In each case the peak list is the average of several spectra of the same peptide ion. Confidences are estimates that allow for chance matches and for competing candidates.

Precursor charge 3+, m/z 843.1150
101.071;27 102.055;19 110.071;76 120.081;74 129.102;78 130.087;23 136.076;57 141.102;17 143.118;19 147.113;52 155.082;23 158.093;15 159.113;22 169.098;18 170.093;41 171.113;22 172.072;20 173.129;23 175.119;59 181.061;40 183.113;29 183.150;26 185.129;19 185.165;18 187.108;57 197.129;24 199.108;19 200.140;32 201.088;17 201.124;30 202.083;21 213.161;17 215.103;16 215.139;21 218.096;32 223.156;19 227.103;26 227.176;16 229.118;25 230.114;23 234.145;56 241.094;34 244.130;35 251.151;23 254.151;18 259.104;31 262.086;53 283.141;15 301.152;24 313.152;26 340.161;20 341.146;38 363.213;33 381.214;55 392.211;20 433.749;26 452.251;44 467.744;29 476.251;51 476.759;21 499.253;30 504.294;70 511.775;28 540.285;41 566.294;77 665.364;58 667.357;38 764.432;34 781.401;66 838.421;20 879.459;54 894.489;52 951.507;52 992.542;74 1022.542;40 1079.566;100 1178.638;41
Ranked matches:
* PGVHIYNLGAGVGNSVLDVVNAFSK, probability 99%
Modified residues: none
Monoisotopic mass: 2526.3231 Da
Explained intensity: 67%
Order taken from the database: P1-G2, H4-I5, G13-V16
Peak annotations: 110.071 H immonium, 120.081 F immonium, 129.102 y1-H2O, 130.087 y1-NH3, 136.076 Y immonium, 143.118 int(LG-CO), 147.113 y1, 155.082 b2, 159.113 int(SV-CO), 169.098 int(SV-H2O), 171.113 int(LG), 172.072 int(GN), 185.165 int(VL-CO), 187.108 int(SV), 201.124 int(LD-CO), 202.083 int(NS), 213.161 int(VL), 215.103 int(DV), 223.156 int(HI-CO), 229.118 int(LD), 234.145 y2, 241.094 int(GNS-H2O), 251.151 int(HI), 254.151 b3, 259.104 int(GNS), 283.141 int(NSV-H2O), 301.152 int(NSV), 381.214 y3, 452.251 y4, 467.744 b9-NH3^2, 504.294 b5, 511.775 b10^2, 540.285 b11^2, 566.294 y5, 665.364 y6, 667.357 b6, 764.432 y7, 781.401 b7, 879.459 y8, 894.489 b8, 951.507 b9, 992.542 y9, 1022.542 b10, 1079.566 b11, 1178.638 b12

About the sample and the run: Sample source (organism): Escherichia coli. Fragmentation technique: HCD.